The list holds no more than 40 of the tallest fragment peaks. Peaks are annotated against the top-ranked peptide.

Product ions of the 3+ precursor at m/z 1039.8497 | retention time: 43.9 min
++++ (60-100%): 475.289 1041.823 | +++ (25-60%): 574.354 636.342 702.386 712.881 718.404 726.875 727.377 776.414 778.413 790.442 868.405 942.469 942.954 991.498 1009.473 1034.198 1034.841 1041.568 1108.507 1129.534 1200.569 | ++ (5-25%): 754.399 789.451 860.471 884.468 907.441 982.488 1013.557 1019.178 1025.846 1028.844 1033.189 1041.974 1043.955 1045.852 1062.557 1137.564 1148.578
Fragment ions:
475.289: y4
718.404: y7
1200.569: b22 2+
574.354: y5
991.498: b18 2+
1129.534: b20 2+
727.377: b13 2+ 13C
726.875: b13 2+
776.414: b14 2+
789.451: y8
982.488: b18-H2O 2+
860.471: y9
Proposed peptides:
* QIHGLELIASENFVSDEVM(+15.99)EAAGSVLTNK (prob. 0.90)
Chemical formula: C134H217N35O48S; Monoisotopic mass: 3116.5336 Da; Mass error: -2.0 ppm; Observed mass: 3116.527 Da

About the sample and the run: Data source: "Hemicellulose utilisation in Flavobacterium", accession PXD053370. This sample is of Flavobacterium sp. F52 origin. Conditions of this sample: material: whole cells; medium: minimal A medium with glucose. Proteolysis was carried out with trypsin. Run on Orbitrap Fusion.